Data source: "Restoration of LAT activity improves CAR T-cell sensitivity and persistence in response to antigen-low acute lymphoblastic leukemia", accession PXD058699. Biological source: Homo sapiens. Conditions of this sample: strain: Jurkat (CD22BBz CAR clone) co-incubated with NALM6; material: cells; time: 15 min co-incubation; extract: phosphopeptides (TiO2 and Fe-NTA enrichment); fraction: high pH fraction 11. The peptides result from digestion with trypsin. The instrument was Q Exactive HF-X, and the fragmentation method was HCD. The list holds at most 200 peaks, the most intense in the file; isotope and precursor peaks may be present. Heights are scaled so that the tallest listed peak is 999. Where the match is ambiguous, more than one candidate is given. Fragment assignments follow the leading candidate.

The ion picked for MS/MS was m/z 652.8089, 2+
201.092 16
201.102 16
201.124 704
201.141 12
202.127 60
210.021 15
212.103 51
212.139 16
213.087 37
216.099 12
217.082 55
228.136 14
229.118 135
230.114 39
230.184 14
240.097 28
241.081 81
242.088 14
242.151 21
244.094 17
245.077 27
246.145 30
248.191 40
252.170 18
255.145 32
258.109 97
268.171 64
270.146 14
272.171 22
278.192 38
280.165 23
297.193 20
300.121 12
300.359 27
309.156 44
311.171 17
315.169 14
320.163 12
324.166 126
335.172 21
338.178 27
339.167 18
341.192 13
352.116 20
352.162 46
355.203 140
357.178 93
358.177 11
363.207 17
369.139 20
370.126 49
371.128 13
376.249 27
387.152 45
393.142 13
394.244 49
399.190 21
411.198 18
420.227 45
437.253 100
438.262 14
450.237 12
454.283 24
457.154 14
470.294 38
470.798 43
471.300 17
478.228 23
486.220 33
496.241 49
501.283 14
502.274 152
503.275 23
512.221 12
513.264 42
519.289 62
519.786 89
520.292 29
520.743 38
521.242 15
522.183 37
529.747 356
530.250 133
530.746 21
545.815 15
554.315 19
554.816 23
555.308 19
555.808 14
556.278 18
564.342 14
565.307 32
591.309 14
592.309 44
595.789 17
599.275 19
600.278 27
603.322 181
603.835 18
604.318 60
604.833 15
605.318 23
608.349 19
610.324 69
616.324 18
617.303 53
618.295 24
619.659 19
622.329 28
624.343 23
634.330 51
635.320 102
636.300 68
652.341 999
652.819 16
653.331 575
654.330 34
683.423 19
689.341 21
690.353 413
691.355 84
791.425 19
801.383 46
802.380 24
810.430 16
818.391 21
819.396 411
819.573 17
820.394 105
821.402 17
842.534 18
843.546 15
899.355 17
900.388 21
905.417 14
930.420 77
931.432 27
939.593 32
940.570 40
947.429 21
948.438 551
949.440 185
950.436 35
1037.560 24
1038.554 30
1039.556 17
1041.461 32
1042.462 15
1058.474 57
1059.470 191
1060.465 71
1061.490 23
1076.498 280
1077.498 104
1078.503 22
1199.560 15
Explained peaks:
268.171 → y2 +SR[+6.0201]
355.203 → y3 +S
502.274 → y4 +F
603.322 → y5 +T
690.353 → y6 +S
819.396 → y7 +E
948.438 → y8 +E
1076.498 → y9 +Q
229.118 → b2 +DI
357.178 → b3 +Q
486.220 → b4 +E
338.178 → y3-NH3
801.383 → y7-H2O
930.420 → y8-H2O
1059.470 → y9-NH3
529.747 → y9-H2O++
339.167 → b3-H2O
201.124 → a2
217.082 → internal ES
230.114 → internal QE-CO
240.097 → internal QE-H2O
242.151 → internal IQ
258.109 → internal QE
369.139 → internal QEE-H2O
387.152 → internal QEE
202.127 → a2 M+1
358.177 → b3 M+1
503.275 → y4 M+1
530.250 → y9-H2O++ M+1
691.355 → y6 M+1
802.380 → y7-H2O M+1
820.394 → y7 M+1
821.402 → y7 M+2
949.440 → y8 M+1
950.436 → y8 M+2
1060.465 → y9-NH3 M+1
1077.498 → y9 M+1
1078.503 → y9 M+2
What it could be:
- DIQEESTFSSR[+6.0201] (prob. 99%)
Molecular formula: C47[13C]6H83N15O23; Share of listed intensity explained: 51%; Protein match: Leucine-rich PPR motif-containing protein, mitochondrial (LRPPRC, P42704)